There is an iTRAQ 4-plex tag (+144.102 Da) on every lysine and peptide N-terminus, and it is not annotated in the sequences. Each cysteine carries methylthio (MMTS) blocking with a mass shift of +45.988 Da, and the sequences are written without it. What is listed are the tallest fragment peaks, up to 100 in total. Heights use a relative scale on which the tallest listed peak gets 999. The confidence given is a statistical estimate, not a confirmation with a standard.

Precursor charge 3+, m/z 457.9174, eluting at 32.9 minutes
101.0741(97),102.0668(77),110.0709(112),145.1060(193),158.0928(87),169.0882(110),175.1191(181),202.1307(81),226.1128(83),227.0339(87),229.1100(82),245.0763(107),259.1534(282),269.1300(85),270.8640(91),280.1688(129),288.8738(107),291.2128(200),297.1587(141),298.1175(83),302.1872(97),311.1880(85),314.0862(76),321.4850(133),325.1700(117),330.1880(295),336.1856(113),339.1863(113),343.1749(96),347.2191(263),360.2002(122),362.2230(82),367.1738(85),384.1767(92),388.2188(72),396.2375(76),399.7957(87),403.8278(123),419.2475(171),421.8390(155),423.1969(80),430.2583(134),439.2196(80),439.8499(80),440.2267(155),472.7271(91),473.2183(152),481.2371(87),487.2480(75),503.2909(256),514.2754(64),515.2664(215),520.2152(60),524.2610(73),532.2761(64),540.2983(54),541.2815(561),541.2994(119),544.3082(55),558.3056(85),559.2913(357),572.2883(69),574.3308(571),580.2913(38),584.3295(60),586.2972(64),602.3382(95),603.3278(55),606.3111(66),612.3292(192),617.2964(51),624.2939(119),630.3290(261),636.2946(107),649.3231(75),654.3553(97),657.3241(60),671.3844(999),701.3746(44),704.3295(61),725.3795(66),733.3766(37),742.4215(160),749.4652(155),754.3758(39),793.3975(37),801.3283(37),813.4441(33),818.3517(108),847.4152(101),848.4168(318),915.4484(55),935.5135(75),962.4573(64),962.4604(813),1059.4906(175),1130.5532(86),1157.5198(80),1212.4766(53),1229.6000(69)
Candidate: NAQTAAPAQSLR (confidence 99%)
Theoretical neutral mass: 1370.7388 Da | Precursor error: -6.1 ppm | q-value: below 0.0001 | Species: Acidithiobacillus ferrooxidans | Neutral mass: 1370.730 Da | Order not shown by the fragments: Q3-T4, Q9-L11
Annotated peaks: 158.0928 y1-NH3, 175.1191 y1, 259.1534 b1, 330.1880 b2, 430.2583 a3, 503.2909 y4, 541.2815 b4-H2O, 559.2913 b4, 574.3308 y5, 602.3382 a5, 612.3292 b5-H2O, 630.3290 b5, 654.3553 y6-NH3, 671.3844 y6, 701.3746 b6, 742.4215 y7, 813.4441 y8

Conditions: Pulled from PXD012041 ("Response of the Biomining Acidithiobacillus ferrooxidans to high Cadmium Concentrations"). The material is from Acidithiobacillus ferrooxidans ATCC 53993. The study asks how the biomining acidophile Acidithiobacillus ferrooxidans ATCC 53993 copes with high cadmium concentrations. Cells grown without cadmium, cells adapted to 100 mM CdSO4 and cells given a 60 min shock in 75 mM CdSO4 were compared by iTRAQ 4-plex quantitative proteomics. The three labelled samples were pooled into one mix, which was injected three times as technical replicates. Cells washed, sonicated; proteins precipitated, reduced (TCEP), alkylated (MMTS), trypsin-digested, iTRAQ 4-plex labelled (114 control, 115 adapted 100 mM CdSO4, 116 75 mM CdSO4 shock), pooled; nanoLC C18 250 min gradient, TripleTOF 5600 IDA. Conditions of this sample: strain: ATCC 53993; material: cells; itraq mix: control (114), adapted to 100 mM CdSO4 (115), 60 min shock in 75 mM CdSO4 (116). The digest was prepared with trypsin. Analysis was carried out on TripleTOF 5600.